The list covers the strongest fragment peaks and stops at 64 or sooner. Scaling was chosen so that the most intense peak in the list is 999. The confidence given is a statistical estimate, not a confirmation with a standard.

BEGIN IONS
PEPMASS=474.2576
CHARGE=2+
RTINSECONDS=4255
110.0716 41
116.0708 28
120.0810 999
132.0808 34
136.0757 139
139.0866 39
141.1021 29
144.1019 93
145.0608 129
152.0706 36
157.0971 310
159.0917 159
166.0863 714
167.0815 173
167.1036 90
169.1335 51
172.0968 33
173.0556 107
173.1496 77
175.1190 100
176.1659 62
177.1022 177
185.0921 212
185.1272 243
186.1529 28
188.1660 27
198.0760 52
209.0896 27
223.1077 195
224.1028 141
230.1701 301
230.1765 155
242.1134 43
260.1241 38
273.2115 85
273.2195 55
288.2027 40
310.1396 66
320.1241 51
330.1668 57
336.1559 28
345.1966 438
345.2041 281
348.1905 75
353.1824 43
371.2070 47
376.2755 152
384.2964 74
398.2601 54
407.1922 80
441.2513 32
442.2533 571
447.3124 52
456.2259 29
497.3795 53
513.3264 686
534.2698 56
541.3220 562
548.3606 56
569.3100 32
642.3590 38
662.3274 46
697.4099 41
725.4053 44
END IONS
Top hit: [TMT6plex]-DPVPSGF (98%)
Molecular formula: C41[13C]4H67N8[15N]O13 | Mass error: +4.6 ppm | Source protein: Splicing factor 45 (RBM17, Q96I25) | Location: 81-87 | Organism: Homo sapiens | Neutral mass: 946.501 Da | Order taken from the database: none
Peak identities: 166.0863 [y(1)] | 223.1077 [y(2)] | 310.1396 [y(3)] | 407.1922 [y(4)] | 345.1966 [b(1)] | 442.2533 [b(2)] | 541.3220 [b(3)] | 725.4053 [b(5)] | 513.3264 [a(3)] | 697.4099 [a(5)] | 145.0608 [internal-SG] | 157.0971 [internal-PS-CO] | 167.0815 [internal-PS-H2O] | 185.0921 [internal-PS] | 224.1028 [internal-PSG-H2O] | 242.1134 [internal-PSG] | 120.0810 [F immonium] | 230.1701 [whole tag]

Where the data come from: Derived from Homo sapiens. Conditions of this sample: run type: fraction series; material: cells; fraction: 2. Proteolytic enzyme: trypsin. Spectra from Q Exactive HF, fragmentation method HCD.